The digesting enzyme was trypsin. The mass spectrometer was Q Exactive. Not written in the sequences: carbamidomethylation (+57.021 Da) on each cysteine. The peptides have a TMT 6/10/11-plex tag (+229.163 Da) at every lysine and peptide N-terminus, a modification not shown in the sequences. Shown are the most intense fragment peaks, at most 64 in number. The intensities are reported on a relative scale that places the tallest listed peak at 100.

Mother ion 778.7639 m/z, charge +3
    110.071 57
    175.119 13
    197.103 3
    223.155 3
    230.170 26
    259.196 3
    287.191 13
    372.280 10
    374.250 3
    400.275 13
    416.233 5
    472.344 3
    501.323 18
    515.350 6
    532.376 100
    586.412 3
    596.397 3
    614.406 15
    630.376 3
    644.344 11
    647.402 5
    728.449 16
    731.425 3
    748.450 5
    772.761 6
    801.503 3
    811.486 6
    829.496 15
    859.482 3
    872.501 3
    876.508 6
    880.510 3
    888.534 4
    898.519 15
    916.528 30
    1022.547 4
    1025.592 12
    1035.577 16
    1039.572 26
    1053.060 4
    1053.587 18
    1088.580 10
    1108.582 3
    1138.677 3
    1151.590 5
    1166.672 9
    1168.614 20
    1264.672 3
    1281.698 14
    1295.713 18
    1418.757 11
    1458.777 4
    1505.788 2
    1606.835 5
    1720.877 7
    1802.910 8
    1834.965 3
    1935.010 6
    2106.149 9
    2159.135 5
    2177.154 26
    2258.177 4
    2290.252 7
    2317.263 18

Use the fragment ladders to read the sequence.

Precursor m/z = 778.7639, charge = 3+, neutral mass = 2333.270 Da.

y series (read from the C-terminus; start 19.018, water plus a proton):
y1 175.119: +156.101 = R
y2 532.376: +357.257 = K(+229.16)
y3 647.402: +115.026 = D
y4 748.450: +101.048 = T
y5 876.508: +128.058 = Q
y6 1039.572: +163.064 = Y
y7 1168.614: +129.042 = E
y8 1281.698: +113.084 = L/I
y9 1418.757: +137.059 = H
y10 1505.788: +87.031 = S
y11 1606.835: +101.047 = T
y12 1720.877: +114.042 = N
y14 1935.010: +214.133 = possibly L/I + T (order not shown)
How far from the last y ion to MH+? 399.27 = possibly A + V, or G + L/I, after taking off the terminal +229.16 (order not shown)

b ladder, read from the N-terminal end, beginning with a proton (1.007):
b1 287.191: +286.184 = G with the terminal +229.16
b2 400.275: +113.084 = L/I
b3 501.323: +101.048 = T
b4 614.406: +113.083 = L/I
b5 728.449: +114.043 = N
b6 829.496: +101.047 = T
b7 916.528: +87.032 = S
b8 1053.587: +137.059 = H
b9 1166.672: +113.085 = L/I
b10 1295.713: +129.041 = E
b11 1458.777: +163.064 = Y
b? 1802.910: +344.133 = an open gap
Mass difference, last b ion to MH+ minus H2O: 513.36 = possibly K(+229.16) + R (order not shown)

The sequence assigned to this spectrum is GITINTSHIEYQTDKR, and its computed mass is 2333.275 Da. Note that the steps do not separate L from I.

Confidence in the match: 99%
Interpreted peaks:
110.071 imm H
175.119 y1
230.170 intact tag
259.196 a1
287.191 b1
372.280 a2
400.275 b2
501.323 b3
515.350 y2-NH3
532.376 y2
586.412 a4
596.397 b4-H2O
614.406 b4
630.376 y3-NH3
647.402 y3
728.449 b5
731.425 y4-NH3
748.450 y4
772.761 parent-H2O^3
801.503 a6
811.486 b6-H2O
829.496 b6
859.482 y5-NH3
876.508 y5
888.534 a7
898.519 b7-H2O
916.528 b7
1022.547 y6-NH3
1025.592 a8
1035.577 b8-H2O
1039.572 y6
1053.587 b8
1138.677 a9
1151.590 y7-NH3
1166.672 b9
1168.614 y7
1264.672 y8-NH3
1281.698 y8
1295.713 b10
1418.757 y9
1458.777 b11
1505.788 y10
1606.835 y11
1720.877 y12
1802.910 b14
1935.010 y14